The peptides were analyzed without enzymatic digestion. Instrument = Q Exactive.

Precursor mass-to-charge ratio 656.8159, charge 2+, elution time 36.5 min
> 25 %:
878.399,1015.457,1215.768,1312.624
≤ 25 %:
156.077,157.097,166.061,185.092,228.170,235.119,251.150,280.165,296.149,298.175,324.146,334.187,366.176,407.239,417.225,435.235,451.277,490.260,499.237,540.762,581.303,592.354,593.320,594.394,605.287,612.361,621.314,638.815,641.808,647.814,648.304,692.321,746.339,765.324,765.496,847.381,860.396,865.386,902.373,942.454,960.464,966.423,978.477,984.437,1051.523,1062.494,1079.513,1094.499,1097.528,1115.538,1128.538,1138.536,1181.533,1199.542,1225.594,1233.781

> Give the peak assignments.
y_4: 490.260
y_5 +D: 605.287
y_6 +S: 692.321
y_7 +W: 878.399
y_8 +H: 1015.457
y_9 +I: 1128.538
y_10 +P: 1225.594
b_2 +SP: 185.092
b_3 +I: 298.175
b_4 +H: 435.235
b_5 +W: 621.314
b_9: 1094.499
b_10 +S: 1181.533
y_7-H2O: 860.396
b_3-H2O: 280.165
b_4-H2O: 417.225
a_2: 157.097
a_4: 407.239
a_5: 593.320
precursor-H2O^2+: 647.814
precursor-NH3^2+: 648.304
precursor: 1312.624
int IH: 251.150
int HW-CO: 296.149
int HW: 324.146

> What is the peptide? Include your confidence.
SPIHWSDRDSL
Estimated confidence: very strong

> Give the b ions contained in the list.
b2, b3, b4, b5, b9 and b10.